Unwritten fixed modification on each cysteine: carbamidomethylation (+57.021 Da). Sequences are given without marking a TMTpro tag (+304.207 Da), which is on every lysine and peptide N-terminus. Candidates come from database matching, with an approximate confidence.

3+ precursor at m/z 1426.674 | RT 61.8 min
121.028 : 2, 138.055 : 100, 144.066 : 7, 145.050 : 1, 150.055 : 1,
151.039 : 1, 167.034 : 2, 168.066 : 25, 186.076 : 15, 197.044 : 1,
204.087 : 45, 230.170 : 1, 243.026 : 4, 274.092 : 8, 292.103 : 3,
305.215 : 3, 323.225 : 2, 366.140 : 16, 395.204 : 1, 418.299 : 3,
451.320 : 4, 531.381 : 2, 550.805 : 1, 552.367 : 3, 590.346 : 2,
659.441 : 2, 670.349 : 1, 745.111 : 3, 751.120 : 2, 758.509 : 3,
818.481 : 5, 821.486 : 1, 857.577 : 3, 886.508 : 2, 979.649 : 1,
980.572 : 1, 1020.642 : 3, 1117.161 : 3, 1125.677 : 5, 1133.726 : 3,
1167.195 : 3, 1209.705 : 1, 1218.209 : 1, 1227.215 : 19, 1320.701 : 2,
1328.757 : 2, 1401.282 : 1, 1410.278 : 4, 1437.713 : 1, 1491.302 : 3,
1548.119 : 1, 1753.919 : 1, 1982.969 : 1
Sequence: LLQVVYLHSNNITK, glycosylated (about 2027 Da of glycan, composition uncertain), taking the precursor as the M+1 isotope peak [strong, 90%]
Neutral mass: 4277.000 Da
Labelled peaks: y1+ 451.320 | y2+ 552.367 | y6+ 980.572 | b1+ 418.299 | b2+ 531.381 | b3+ 659.441 | b4+ 758.509 | b5+ 857.577 | b6+ 1020.642 | b7+ 1133.726 | y7-NH3++ 550.805 | oxonium HexNAc fragment 138.055 | oxonium HexNAc fragment 144.066 | oxonium HexNAc-2H2O 168.066 | oxonium HexNAc-H2O 186.076 | oxonium HexNAc 204.087 | oxonium HexHexNAc 366.140 | Y1+++ 818.481 | Y0++ 1125.677 | Y1++ 1227.215 | Y2++ 1328.757 | whole tag 305.215

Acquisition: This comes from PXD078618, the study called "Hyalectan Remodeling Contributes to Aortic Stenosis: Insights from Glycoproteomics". Sample from Homo sapiens. The sample: material: aortic valve leaflet; extract: guanidine HCl extract, glycopeptide enriched (HILIC-Z); multiplexed groups: control valve, noncalcified and calcified regions of diseased valve, pooled reference. The digesting enzyme was trypsin. Acquired on Orbitrap Ascend with HCD.